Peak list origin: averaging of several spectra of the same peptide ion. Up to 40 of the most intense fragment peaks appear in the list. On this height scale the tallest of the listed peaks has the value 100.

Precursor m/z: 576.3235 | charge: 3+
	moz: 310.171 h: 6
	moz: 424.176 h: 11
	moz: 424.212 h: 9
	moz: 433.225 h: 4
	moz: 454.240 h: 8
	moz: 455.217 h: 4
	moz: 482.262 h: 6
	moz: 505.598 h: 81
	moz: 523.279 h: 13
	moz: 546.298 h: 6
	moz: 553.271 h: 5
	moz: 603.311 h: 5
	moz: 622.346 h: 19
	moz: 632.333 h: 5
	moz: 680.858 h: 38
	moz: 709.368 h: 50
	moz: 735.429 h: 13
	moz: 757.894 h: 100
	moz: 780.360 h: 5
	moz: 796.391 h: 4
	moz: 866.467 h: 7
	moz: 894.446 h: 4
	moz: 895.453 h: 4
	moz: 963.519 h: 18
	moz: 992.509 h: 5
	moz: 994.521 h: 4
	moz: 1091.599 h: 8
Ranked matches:
1. VIPGPGDKPMIVVNYK (secure)
Elemental formula: C80H131N19O21S
Calculated monoisotopic mass: 1725.9488 Da
Share of listed intensity explained: 86%
Order not shown by the fragments: V1-I2, G6-K8, Y15-K16
Peak labels:
* 310.171 = y2
* 424.212 = y3
* 523.279 = y4
* 622.346 = y5
* 735.429 = y6
* 866.467 = y7
* 963.519 = y8
* 482.262 = y8 2+
* 632.333 = y11 2+
* 680.858 = y12 2+
* 709.368 = y13 2+
* 757.894 = y14 2+
* 505.598 = y14 3+
* 992.509 = b10
* 424.176 = int PGPGD

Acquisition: This one is from Zea mays. The fragmentation method was CID.